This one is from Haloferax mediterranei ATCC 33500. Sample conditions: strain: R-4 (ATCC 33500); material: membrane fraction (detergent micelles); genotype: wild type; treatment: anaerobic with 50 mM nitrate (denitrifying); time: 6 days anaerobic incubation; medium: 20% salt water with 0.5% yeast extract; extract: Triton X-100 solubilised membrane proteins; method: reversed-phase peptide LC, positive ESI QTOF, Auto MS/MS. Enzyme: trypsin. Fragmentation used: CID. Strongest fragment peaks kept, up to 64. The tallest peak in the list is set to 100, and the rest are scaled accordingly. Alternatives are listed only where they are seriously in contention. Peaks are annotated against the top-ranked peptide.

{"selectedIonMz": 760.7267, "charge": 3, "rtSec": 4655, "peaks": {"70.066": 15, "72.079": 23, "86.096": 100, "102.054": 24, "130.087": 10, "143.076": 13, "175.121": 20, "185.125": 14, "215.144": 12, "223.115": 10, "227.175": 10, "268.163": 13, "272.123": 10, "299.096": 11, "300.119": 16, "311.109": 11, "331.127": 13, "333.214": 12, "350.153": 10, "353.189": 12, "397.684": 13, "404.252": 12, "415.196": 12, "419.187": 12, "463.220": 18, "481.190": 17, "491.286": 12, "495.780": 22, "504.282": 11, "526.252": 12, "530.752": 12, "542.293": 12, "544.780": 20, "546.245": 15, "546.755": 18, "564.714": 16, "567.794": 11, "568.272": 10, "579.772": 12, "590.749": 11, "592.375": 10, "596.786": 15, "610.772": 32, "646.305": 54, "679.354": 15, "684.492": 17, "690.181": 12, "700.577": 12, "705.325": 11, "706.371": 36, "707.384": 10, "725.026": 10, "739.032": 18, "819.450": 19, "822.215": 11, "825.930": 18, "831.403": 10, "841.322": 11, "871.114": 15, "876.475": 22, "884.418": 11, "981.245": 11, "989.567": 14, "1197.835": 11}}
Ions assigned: 86.096 (imm L/I), 646.305 (b_12++), 706.371 (y_7), 610.772 (b_11++), 102.054 (imm E), 72.079 (imm V), 876.475 (y_9), 819.450 (y_8), 989.567 (y_10), 491.286 (y_5), 404.252 (y_4), 333.214 (y_3), 705.325 (b_6), 130.087 (y_1-NH3), 831.403 (b_16++), 272.123 (int(AEA))
Candidate peptides:
1. DRGFTQSEVAEALGISQSAVSK 90%
Calculated monoisotopic mass: 2279.1394 Da | Mass error: +8.3 ppm | Intensity explained: 39% | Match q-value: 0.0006 | From protein: DNA-binding protein (HFX_0632, I3R296) | Species: Haloferax mediterranei | Precursor neutral mass: 2279.158 Da